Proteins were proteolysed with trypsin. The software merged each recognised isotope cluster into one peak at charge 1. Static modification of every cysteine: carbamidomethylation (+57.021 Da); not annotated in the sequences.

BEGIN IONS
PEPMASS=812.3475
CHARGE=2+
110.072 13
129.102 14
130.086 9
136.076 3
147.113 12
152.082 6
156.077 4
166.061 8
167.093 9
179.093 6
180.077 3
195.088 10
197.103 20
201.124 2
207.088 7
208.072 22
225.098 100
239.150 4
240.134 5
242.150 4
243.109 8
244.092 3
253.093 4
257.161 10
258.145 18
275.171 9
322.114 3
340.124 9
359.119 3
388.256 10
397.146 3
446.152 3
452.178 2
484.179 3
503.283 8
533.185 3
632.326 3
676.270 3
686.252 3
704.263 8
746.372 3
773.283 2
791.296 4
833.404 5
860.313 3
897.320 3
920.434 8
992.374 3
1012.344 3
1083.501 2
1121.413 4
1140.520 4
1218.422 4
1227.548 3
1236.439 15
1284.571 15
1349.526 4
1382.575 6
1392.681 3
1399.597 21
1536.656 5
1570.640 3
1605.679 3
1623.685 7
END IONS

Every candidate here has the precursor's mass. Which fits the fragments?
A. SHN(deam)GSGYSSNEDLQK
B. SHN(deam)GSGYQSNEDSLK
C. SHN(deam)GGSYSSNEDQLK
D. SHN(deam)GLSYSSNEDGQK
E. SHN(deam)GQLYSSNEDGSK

A fits best. A count of matched b and y ions gives 24 for A, 13 for B, 20 for C, 10 for D and 8 for E.

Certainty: 99%
Peak annotations: 147.113 = y1, 275.171 = y2, 388.256 = y3, 503.283 = y4, 632.326 = y5, 746.372 = y6, 833.404 = y7, 920.434 = y8, 1083.501 = y9, 1140.520 = y10, 1227.548 = y11, 1284.571 = y12, 1399.597 = y13, 1536.656 = y14, 225.098 = b2, 340.124 = b3, 397.146 = b4, 484.179 = b5, 704.263 = b7, 791.296 = b8, 992.374 = b10, 1121.413 = b11, 1236.439 = b12, 1349.526 = b13, 129.102 = y1-18, 130.086 = y1-17, 257.161 = y2-18, 258.145 = y2-17, 1382.575 = y13-17, 207.088 = b2-18, 322.114 = b3-18, 686.252 = b7-18, 773.283 = b8-18, 860.313 = b9-18, 1218.422 = b12-18, 197.103 = a2, 676.270 = a7, 1623.685 = precursor, 242.150 = int. LQ, 244.092 = int. NE, 253.093 = int. HN(deam), 359.119 = int. NED, 446.152 = int. SNED, 452.178 = int. YSSN, 110.072 = immonium H, 136.076 = immonium Y